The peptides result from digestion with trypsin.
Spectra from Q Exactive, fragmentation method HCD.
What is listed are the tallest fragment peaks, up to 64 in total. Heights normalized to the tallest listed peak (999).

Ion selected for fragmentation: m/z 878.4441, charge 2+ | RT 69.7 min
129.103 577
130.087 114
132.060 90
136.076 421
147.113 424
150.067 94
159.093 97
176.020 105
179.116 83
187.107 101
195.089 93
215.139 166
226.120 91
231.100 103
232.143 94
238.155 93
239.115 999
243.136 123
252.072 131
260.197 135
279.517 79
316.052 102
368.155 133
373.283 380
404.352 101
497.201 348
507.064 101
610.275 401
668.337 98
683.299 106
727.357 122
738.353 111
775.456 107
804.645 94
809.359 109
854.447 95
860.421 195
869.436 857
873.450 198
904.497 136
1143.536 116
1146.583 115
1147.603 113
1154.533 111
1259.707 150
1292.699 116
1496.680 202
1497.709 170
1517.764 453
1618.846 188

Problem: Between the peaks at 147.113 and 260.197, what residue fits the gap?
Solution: That is a gap of 113.084, so it matches leucine or isoleucine (L/I) (residue mass 113.084).

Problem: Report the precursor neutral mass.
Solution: 1754.874 Da. Working: subtract the proton mass 1.00728 from the m/z, then multiply by 2.

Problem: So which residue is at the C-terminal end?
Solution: K, lysine.

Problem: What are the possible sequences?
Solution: HTEEIQNEATTELLK
Reliability: 99%

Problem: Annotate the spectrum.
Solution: {"129.103": "y(1)-H2O", "130.087": "y(1)-NH3", "147.113": "y(1)", "215.139": "EI-CO internal", "231.100": "TE internal", "239.115": "b(2)", "243.136": "EI internal", "260.197": "y(2)", "368.155": "b(3)", "373.283": "y(3)", "497.201": "b(4)", "610.275": "b(5)", "683.299": "b(12)-H2O++", "738.353": "b(6)", "775.456": "y(7)", "869.436": "precursor-H2O++", "904.497": "y(8)", "1146.583": "y(10)", "1259.707": "y(11)", "1496.680": "b(13)", "1517.764": "y(13)", "1618.846": "y(14)"}

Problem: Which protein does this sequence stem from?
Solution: Gamma-interferon-inducible lysosomal thiol reductase (NEMVEDRAFT_v1g246231, A7SMR3), residues 181 to 195.